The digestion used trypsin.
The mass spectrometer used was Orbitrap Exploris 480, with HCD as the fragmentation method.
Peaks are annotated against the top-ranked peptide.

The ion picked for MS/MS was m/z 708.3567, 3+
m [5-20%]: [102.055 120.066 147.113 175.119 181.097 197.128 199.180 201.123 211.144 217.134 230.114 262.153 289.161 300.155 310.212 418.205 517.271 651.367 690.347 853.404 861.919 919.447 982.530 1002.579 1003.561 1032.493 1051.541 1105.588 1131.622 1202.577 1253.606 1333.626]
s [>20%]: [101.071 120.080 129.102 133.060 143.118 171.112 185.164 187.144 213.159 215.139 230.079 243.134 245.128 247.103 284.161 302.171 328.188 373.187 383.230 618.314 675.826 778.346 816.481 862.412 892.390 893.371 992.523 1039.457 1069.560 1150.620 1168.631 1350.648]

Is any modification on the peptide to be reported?
Yes, the peptide is modified: carbamidomethylation on C13.

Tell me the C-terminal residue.
Arginine, written R.

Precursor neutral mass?
Result 2122.048 Da; calc: (m/z − 1.00728) × 3.

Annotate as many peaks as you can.
101.071 is imm Q | 102.055 is imm E | 120.080 is imm F | 175.119 is y1 | 187.144 is a2 | 197.128 is b2-H2O | 201.123 is internal LS | 215.139 is b2 | 217.134 is internal PF-CO | 245.128 is internal PF | 284.161 is b3-H2O | 289.161 is y2 | 302.171 is b3 | 373.187 is internal PFQ | 383.230 is b4-H2O | 418.205 is y3 | 517.271 is y4 | 618.314 is y5 | 675.826 is y11²⁺ | 778.346 is y6 | 853.404 is y14-NH3²⁺ | 861.919 is y14²⁺ | 892.390 is y7 | 1039.457 is y8 | 1253.606 is y10 | 1333.626 is y11-NH3 | 1350.648 is y11

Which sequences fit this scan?
1. TLSVPFQPTLFNC(cam)TVENR: confident

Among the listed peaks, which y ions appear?
y1, y2, y3, y4, y5, y6, y7, y8, y10, y11 and y14.

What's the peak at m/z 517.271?
m/z 517.271: y4, the last 4 residues (VENR), charge 1+.

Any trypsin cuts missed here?
No missed sites.

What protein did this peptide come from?
Cell surface protein (BILFYP9_03248, A0A6N2WDJ3, Bacteroides intestinalis), residues 534 to 551; it is shared, with other genes numbering 6.